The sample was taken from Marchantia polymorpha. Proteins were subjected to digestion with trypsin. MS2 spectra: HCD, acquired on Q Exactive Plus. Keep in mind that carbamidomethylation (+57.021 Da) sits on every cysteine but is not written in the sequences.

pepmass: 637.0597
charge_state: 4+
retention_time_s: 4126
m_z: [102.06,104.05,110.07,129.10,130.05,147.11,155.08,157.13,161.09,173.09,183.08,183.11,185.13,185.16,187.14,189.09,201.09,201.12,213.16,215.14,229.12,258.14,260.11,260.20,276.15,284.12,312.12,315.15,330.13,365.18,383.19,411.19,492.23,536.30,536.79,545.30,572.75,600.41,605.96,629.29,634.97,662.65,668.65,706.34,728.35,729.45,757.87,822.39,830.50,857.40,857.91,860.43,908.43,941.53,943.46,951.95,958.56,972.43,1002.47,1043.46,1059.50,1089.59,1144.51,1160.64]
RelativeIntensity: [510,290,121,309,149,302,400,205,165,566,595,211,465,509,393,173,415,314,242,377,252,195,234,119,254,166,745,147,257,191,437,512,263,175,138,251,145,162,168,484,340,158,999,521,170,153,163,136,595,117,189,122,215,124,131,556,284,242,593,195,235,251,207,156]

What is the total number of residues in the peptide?
It contains 23 residues.

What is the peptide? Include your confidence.
1) EAEVITSTAEKELTADEVHSEEK: 99%

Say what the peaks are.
[(102.06, "a1"), (110.07, "imm. H"), (129.10, "y1-H2O"), (147.11, "y1"), (161.09, "internal TS-CO"), (173.09, "a2"), (183.08, "b2-H2O"), (185.16, "internal VI-CO"), (187.14, "internal IT-CO"), (189.09, "internal TS"), (201.09, "b2"), (201.12, "internal EV-CO"), (213.16, "internal VI"), (215.14, "internal IT"), (229.12, "internal EV"), (258.14, "y2-H2O"), (276.15, "y2"), (312.12, "b3-H2O"), (315.15, "y5²⁺"), (330.13, "b3"), (411.19, "b4-H2O"), (492.23, "y4"), (572.75, "y10²⁺"), (605.96, "y16³⁺"), (629.29, "y5"), (634.97, "y17³⁺"), (668.65, "y18³⁺"), (706.34, "y19³⁺"), (728.35, "y6"), (757.87, "y13²⁺"), (822.39, "y14²⁺"), (857.40, "y7"), (857.91, "y15²⁺"), (908.43, "y16²⁺"), (951.95, "y17²⁺"), (972.43, "y8"), (1002.47, "y18²⁺"), (1043.46, "y9"), (1144.51, "y10")]
Looks chimeric with: IAMQTEGAVILK/2 at m/z 637.36, with b2 185.13, y2 260.20, y6 600.41, y7 729.45, y8 830.50, y9 958.56, y10 1089.59, y11 1160.64